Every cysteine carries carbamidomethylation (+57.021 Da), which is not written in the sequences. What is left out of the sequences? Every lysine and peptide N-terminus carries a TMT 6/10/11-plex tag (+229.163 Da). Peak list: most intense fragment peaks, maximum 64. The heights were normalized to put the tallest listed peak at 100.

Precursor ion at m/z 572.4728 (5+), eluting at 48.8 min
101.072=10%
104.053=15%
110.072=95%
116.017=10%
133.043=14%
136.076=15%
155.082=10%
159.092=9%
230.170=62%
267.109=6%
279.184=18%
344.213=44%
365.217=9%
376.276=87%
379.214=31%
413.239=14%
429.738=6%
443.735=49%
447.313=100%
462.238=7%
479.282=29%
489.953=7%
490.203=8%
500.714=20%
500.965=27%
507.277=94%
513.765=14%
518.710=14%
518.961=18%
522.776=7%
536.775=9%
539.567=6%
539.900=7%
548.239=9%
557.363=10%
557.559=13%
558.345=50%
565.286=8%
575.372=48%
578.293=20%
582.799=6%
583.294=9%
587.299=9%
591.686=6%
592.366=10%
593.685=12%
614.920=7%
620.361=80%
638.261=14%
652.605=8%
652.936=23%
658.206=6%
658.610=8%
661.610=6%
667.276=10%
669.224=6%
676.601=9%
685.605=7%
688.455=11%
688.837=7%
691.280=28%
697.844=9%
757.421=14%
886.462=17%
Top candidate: NYLHEWTCMPDQNDVIQAK with a calcium ion in place of two protons (+37.947 Da) (unlocalised)
Chance of being right: 0.90
Lower-ranked matches: none
Precursor neutral mass: 2857.328 Da
Peak assignments:
y1	376.276
y2	447.313
y3	575.372
y4	688.455
y10 2+	697.844
b1	344.213
b2	507.277
b3	620.361
b4	757.421
b4 2+	379.214
b5	886.462
b5 2+	443.735
b6 2+	536.775
b7 2+	587.299
y3-H2O	557.363
y3-NH3	558.345
y6-NH3 2+	462.238
y8-H2O 2+	582.799
y8-NH3 2+	583.294
y10-H2O 2+	688.837
b7-H2O 2+	578.293
a2	479.282
a3	592.366
HE internal	267.109
imm Q	101.072
imm M	104.053
imm H	110.072
imm C(cam)	133.043
imm Y	136.076
imm W	159.092
tag ion	230.170

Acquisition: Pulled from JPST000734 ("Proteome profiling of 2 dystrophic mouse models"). Source species: Mus musculus. Digested with trypsin. Spectra were recorded on Q Exactive using HCD fragmentation.